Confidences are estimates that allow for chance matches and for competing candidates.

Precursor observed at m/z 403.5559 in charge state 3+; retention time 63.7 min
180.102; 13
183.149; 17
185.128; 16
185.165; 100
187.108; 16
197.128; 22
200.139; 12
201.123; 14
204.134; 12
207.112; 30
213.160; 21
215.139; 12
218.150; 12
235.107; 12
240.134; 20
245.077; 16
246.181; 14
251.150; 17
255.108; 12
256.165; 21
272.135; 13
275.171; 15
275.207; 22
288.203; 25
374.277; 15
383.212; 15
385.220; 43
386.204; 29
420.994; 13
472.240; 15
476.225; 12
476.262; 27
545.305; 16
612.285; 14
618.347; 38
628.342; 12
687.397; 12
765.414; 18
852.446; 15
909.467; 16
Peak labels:
m/z 185.165: a2
m/z 213.160: b2
m/z 246.181: y2
m/z 374.277: y3
m/z 383.212: y6^2
m/z 472.240: int(DEKV)
m/z 618.347: y5
m/z 765.414: y6
m/z 852.446: y7
m/z 909.467: y8
Best candidate: LVSGSFDEKVK
Confidence: 99%
Mods: none
Formula: C54H89N13O18
Monoisotopic mass: 1207.6449 Da
Matched intensity: 34%
Backbone bonds with an ion: 7 of 10
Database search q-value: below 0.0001
Protein match: WD-repeat family protein (CT1986, Q8KB12)
Taxon: Chlorobaculum tepidum
Measured neutral mass: 1207.646 Da

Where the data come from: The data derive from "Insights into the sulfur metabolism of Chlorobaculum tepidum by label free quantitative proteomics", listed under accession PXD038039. Taxonomy: Chlorobaculum tepidum TLS. Proteins were digested with trypsin. MS/MS fragmentation: HCD.